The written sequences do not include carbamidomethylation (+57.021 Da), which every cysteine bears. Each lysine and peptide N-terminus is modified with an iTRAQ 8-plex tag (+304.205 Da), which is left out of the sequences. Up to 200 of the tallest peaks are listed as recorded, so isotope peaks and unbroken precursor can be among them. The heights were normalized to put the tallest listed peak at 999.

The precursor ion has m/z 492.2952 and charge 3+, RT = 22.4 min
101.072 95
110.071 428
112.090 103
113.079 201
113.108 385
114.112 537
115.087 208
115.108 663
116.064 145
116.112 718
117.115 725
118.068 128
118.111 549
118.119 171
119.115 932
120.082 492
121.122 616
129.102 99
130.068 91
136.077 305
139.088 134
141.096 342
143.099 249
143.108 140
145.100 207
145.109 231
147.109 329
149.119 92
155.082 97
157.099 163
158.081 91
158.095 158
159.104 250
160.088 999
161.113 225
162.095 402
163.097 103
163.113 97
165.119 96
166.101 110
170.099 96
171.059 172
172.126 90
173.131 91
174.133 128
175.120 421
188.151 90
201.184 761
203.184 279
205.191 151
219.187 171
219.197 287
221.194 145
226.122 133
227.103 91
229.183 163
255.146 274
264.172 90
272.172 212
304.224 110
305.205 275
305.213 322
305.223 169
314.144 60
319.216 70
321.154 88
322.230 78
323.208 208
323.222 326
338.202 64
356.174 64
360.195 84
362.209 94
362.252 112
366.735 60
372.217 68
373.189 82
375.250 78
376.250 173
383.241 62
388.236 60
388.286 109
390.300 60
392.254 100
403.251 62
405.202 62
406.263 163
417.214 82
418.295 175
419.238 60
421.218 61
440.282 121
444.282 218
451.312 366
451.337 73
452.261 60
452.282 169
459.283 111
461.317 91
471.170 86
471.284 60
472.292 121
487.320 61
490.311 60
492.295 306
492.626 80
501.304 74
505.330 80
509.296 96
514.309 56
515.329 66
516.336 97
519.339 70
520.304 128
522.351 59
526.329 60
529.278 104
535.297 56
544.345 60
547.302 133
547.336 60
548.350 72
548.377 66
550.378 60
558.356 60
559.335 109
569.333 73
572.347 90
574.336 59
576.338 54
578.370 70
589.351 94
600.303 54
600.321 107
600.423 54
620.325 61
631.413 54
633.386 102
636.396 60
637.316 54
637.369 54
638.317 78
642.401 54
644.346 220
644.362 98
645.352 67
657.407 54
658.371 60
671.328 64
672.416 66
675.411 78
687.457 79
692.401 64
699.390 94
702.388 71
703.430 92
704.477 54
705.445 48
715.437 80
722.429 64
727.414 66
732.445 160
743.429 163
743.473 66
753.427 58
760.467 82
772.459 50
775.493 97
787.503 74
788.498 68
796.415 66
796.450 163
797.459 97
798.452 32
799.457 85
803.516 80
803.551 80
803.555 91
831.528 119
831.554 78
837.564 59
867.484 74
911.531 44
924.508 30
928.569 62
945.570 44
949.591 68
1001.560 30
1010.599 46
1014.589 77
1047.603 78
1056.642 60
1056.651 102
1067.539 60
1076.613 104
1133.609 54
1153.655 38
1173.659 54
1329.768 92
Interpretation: RLGTVPQFPR, 90%
PTMs: only the fixed ones
Chemical formula: C60[13C]7H111N20[15N]O16
Calculated monoisotopic mass: 1473.8723 Da
Error: -5.8 ppm
Intensity explained: 28%
Backbone bonds with an ion: 8 of 9
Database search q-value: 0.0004
Order not fixed by the main ion series: L2-G3
Annotation: 101.072 = immonium Q, 113.108 = tag reporter, 114.112 = tag reporter, 115.108 = tag reporter, 116.112 = tag reporter, 117.115 = tag reporter, 118.111 = tag reporter, 118.119 = tag reporter, 119.115 = tag reporter, 121.122 = tag reporter, 158.095 = y1-NH3, 175.120 = y1, 255.146 = y2-NH3, 272.172 = y2, 305.213 = whole tag, 366.735 = b4²⁺, 372.217 = y6²⁺, 419.238 = y3, 461.317 = b1, 547.302 = y4, 631.413 = b3, 644.346 = y5, 645.352 = y5 M+1, 715.437 = b4-NH3, 743.429 = y6, 831.528 = b5, 1014.589 = y9, 1056.651 = b7

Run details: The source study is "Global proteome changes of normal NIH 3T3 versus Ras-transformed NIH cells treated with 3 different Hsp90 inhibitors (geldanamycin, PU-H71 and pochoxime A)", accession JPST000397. Sampled organism(s): Mus musculus. Sample conditions: material: cultured fibroblast cells; time: 24 h treatment; medium: DMEM with 10% fetal bovine serum; mixed in run: normal NIH-3T3 and Ras-transformed NIH-3T3 cells treated with vehicle (DMSO), geldanamycin, PU-H71 or pochoxime A. The peptides result from digestion with trypsin. Acquisition instrument: TripleTOF 5600.